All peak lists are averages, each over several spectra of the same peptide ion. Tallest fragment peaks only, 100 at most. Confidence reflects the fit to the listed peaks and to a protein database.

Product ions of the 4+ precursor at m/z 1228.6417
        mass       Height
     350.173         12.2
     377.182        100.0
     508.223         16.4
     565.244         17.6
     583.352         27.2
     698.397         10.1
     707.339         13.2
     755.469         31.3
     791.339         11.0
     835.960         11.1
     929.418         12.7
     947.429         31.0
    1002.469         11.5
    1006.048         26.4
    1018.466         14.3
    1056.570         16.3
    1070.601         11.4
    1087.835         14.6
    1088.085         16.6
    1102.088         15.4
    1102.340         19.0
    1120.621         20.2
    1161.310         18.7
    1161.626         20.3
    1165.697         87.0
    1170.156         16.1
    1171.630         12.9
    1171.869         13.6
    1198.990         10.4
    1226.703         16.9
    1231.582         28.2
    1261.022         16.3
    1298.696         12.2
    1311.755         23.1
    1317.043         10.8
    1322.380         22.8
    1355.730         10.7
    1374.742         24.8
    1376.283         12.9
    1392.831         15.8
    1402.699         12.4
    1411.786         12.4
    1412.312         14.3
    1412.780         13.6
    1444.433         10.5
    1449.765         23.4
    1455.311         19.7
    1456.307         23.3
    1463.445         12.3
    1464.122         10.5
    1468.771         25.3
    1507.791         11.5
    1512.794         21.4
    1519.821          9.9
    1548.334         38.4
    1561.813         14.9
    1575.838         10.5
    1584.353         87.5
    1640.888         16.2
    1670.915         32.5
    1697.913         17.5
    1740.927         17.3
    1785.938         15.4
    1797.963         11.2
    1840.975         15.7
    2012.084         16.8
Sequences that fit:
1. TQFMGPEGVANVSLSNIAGESAEGLLVTKPKN[Deamidated]YDQVPANKPIVDAIK (prob. 99%)
Monoisotopic mass: 4910.5376 Da; Source protein: Leu/Ile/Val-binding protein (livJ, P0AD96); Organism: Escherichia coli; Stretches of unproven order: T1-F3, P6-E7, G8-V9, N11-V12, S13-L14, S15-A18, G24-L25, T28-K29, P30-K31, Y33-D34, Q35-V36, P37-K40, P41-K47
What each peak is:
377.18	b3
1165.70	y11
1548.33	y29^2+
1670.92	y15
755.47	y7
947.43	b9
1231.58	b12
583.35	y11^2+
1006.05	y18^2+
1468.77	y43^3+
1449.77	y42^3+
1311.76	y24^2+
1322.38	y38^3+
1120.62	y20^2+
1455.31	y27^2+
565.24	b5
1740.93	y33^2+
1226.70	y22^2+
508.22	b4
1170.16	y21^2+
1392.83	y13
1840.98	y35^2+
1785.94	y16
1018.47	b10
1376.28	y25^2+
929.42	b9-H2O
1411.79	y26^2+
1298.70	y37^3+
835.96	y15^2+
791.34	b7
1519.82	y28^2+

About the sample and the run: Sample organism: Escherichia coli. Fragmentation | HCD.